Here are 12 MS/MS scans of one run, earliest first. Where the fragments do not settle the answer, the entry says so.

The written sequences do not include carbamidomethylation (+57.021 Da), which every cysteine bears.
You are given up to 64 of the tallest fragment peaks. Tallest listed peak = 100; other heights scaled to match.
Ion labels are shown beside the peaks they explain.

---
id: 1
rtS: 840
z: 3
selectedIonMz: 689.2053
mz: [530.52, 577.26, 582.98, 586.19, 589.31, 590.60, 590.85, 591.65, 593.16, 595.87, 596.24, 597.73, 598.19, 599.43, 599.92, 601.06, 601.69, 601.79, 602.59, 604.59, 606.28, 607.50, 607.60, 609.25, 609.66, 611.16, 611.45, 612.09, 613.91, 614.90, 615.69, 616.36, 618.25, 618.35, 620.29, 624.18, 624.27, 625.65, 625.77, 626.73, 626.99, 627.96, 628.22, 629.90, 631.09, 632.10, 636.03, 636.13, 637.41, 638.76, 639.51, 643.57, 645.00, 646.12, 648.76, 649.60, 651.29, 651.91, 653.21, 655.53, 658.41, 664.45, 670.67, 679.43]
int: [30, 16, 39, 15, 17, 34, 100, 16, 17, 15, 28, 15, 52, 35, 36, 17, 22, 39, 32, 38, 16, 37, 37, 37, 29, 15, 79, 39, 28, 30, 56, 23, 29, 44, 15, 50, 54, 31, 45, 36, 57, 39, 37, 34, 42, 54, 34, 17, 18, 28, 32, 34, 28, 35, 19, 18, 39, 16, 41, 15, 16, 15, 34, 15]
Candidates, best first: no peptide assigned

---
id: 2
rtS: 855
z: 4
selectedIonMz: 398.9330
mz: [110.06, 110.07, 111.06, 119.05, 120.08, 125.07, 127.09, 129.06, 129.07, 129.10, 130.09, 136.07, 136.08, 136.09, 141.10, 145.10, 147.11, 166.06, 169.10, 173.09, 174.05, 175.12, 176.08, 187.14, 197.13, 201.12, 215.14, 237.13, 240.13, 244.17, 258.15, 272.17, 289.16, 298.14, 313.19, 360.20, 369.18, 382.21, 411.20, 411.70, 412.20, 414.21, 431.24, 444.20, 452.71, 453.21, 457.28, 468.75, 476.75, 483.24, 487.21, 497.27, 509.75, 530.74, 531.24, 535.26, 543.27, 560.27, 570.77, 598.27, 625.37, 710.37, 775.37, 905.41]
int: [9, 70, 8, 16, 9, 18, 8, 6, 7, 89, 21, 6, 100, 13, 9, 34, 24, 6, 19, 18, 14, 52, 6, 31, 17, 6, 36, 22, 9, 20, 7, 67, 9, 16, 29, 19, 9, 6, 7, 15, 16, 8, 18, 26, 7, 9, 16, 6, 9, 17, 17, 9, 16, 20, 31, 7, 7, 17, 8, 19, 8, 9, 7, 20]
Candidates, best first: no peptide assigned

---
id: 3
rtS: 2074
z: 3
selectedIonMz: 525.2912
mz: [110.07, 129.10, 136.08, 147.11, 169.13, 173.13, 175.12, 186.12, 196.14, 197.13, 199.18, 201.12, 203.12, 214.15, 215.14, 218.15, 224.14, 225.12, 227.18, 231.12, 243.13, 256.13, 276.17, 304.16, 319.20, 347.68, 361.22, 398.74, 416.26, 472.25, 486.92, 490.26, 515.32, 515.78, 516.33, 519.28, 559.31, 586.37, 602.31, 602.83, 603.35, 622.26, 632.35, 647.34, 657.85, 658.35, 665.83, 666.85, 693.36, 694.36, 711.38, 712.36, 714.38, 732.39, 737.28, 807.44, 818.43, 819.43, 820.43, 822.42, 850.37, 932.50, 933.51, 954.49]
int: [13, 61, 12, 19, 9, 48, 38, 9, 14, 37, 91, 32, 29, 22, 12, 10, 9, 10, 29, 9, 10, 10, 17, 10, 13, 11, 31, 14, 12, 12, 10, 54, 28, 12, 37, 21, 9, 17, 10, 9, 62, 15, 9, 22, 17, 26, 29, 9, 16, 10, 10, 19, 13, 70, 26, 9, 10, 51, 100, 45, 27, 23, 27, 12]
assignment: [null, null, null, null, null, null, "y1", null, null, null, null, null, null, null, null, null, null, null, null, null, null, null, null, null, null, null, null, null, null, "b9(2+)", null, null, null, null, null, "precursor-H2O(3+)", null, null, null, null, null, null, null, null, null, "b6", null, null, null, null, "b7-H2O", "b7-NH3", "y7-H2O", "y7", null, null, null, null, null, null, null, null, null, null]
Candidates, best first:
#1 KTEVAEALTKAEAGR - 30%

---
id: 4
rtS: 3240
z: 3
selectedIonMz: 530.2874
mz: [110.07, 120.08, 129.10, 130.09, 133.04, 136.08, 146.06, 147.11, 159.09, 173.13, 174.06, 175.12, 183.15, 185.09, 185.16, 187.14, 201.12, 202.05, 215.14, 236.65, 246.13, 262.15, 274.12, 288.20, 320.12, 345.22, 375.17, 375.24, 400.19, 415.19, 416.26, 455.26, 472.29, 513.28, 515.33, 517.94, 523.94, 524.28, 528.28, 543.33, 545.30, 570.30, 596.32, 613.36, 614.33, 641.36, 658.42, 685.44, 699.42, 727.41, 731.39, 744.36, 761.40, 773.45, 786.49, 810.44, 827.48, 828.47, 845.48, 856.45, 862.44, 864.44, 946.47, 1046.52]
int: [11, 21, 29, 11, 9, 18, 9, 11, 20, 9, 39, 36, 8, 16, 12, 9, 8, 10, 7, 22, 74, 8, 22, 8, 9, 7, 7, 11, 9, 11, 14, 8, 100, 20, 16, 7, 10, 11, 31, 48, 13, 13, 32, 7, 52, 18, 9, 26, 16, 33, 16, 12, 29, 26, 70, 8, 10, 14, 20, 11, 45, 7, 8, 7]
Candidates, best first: no peptide assigned

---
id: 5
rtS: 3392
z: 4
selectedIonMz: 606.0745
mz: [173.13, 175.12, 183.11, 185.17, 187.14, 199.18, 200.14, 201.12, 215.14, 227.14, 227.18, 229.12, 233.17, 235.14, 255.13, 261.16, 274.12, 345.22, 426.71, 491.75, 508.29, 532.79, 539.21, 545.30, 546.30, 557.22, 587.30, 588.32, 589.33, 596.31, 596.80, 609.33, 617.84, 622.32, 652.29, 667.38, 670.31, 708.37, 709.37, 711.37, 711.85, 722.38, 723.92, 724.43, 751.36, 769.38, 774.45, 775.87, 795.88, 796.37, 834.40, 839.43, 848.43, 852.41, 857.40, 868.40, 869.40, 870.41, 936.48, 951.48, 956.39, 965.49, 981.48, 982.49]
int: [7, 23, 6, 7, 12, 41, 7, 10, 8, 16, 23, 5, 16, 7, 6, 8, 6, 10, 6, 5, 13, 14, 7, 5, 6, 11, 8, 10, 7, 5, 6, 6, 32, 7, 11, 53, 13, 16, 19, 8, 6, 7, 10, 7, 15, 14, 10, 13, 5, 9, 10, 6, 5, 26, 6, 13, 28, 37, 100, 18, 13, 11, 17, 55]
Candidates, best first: none found

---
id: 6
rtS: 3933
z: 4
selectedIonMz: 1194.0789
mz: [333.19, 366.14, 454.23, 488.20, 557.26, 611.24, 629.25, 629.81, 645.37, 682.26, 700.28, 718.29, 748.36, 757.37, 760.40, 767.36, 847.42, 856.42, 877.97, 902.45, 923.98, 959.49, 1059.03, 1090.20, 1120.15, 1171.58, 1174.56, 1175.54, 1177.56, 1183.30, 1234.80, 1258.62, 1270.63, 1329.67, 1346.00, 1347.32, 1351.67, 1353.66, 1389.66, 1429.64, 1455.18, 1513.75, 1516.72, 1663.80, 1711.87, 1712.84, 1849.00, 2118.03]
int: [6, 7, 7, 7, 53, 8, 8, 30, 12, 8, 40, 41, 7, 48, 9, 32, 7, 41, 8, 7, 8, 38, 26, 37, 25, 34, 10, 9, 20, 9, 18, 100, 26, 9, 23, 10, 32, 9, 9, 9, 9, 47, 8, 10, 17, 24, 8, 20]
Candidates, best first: none found

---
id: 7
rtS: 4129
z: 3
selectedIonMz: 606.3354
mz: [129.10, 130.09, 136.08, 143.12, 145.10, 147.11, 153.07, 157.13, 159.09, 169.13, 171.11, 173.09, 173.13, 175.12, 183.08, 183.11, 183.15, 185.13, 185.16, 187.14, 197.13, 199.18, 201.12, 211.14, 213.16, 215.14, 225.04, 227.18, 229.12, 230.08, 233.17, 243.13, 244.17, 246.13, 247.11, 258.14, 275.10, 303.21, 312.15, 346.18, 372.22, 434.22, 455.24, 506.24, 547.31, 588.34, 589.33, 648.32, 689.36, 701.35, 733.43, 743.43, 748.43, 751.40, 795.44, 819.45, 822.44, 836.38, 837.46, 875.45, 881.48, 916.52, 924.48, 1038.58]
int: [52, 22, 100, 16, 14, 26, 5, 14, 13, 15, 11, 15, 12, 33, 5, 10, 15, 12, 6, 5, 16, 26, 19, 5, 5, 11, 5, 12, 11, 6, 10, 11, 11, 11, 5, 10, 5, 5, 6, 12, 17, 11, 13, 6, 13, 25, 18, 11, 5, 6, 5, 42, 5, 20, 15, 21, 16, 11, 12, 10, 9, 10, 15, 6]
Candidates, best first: none found

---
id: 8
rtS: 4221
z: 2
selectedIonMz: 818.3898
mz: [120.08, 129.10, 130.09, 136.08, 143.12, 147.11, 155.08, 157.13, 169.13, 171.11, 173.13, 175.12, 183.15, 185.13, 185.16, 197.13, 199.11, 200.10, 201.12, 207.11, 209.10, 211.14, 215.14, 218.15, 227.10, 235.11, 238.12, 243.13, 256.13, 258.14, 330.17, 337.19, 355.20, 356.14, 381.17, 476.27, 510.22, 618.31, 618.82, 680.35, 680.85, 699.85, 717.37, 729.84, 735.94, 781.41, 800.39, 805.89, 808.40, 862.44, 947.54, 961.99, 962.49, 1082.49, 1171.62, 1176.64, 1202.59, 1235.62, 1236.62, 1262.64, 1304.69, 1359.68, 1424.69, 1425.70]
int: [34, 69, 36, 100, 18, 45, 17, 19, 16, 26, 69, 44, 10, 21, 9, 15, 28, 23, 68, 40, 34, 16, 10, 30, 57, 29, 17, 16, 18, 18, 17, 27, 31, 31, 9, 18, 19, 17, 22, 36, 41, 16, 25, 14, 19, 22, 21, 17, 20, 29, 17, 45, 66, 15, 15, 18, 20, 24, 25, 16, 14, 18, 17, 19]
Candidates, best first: no peptide assigned

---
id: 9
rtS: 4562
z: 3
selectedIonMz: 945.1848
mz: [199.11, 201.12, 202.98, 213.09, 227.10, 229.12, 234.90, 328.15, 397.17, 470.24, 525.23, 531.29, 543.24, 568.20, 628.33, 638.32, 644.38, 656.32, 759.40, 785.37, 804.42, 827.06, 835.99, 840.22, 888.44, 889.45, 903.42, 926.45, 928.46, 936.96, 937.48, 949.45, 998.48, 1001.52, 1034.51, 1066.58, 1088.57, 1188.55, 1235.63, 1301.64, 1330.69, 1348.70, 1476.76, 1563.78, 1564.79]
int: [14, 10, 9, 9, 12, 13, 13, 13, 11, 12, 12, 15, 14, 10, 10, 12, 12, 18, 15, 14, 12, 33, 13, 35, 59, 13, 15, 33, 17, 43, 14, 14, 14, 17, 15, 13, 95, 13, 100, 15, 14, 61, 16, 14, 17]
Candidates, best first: not identified

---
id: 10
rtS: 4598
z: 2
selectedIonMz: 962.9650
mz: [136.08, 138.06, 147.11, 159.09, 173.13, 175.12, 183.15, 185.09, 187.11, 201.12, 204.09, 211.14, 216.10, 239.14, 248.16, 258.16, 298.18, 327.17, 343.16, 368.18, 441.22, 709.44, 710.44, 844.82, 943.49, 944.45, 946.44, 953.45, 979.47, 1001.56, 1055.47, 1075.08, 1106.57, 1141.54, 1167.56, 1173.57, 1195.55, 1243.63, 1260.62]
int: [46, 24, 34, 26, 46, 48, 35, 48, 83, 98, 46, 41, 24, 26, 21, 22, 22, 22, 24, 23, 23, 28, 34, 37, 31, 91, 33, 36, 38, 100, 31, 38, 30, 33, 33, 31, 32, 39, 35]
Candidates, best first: no peptide assigned

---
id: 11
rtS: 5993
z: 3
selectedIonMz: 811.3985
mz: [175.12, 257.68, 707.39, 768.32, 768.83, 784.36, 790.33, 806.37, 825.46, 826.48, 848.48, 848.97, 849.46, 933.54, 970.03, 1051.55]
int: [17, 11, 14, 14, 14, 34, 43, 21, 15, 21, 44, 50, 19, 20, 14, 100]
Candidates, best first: no confident match

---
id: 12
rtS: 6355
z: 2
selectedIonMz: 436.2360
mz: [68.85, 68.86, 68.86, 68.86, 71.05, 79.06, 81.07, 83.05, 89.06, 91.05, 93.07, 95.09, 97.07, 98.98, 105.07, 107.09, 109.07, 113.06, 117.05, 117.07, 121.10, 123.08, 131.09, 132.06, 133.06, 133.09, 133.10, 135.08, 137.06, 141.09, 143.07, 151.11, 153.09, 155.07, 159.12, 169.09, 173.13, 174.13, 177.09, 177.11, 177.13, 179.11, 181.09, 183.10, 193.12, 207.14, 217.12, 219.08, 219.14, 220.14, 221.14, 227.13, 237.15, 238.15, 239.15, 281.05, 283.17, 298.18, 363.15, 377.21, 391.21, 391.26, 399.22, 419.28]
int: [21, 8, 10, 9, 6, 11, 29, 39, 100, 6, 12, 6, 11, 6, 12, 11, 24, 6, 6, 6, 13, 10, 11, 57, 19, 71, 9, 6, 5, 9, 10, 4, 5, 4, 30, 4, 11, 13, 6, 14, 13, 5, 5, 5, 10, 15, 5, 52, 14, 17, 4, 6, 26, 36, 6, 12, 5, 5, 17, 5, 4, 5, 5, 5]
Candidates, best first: none found

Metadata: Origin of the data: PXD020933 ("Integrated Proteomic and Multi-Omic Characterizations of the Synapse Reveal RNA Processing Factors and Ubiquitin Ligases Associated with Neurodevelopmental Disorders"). Species in the dataset: Homo sapiens and Mus musculus. Sample conditions: strain: hiPSC-derived induced neurons; material: induced neurons; time: 3 weeks; extract: postsynaptic density fraction. Digestion enzyme: trypsin. The spectra come from Q Exactive, and fragmentation was by HCD.